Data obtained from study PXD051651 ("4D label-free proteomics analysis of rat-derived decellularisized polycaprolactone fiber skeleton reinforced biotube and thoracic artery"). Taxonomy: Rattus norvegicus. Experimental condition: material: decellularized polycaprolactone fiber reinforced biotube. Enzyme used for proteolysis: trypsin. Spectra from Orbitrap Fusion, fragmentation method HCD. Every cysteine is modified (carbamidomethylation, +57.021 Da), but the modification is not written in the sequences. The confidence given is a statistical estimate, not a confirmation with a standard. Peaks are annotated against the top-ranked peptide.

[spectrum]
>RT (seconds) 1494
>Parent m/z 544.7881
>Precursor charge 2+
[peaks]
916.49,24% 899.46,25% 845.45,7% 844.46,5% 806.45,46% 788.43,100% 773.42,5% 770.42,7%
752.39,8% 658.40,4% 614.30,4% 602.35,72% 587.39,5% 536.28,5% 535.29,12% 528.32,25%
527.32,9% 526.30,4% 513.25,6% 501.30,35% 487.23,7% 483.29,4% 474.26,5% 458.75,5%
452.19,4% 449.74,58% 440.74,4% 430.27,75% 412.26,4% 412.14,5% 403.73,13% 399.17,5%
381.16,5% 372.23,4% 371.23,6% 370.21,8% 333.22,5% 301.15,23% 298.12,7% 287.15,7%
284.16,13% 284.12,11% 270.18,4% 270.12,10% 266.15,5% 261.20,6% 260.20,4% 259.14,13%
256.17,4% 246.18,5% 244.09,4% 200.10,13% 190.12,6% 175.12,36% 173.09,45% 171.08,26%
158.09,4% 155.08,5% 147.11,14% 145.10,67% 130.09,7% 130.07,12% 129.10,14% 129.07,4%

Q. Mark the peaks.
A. 129.10 -> y1-H2O, 130.09 -> y1-NH3, 145.10 -> a2, 147.11 -> y1, 155.08 -> b2-H2O, 173.09 -> b2, 200.10 -> int(AQ), 246.18 -> y2, 266.15 -> int(PSV-H2O), 284.12 -> b3-NH3, 284.16 -> int(PSV), 301.15 -> b3, 333.22 -> y3, 412.26 -> y4-H2O, 430.27 -> y4, 449.74 -> y8-H2O++, 458.75 -> y8++, 483.29 -> y5-H2O, 487.23 -> b4, 501.30 -> y5, 536.28 -> parent-NH3++, 602.35 -> y6, 770.42 -> y7-H2O, 788.43 -> y7, 899.46 -> y8-NH3, 916.49 -> y8

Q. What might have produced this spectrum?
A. TAQWTAPSVK
Conf.: 0.99

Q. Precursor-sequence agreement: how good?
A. Theoretical m/z 544.7904; mass error -4.2 ppm.

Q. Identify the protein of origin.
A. Fibronectin (Fn1, P04937), residues 1829 to 1838 (not unique: other genes encoding it, 1).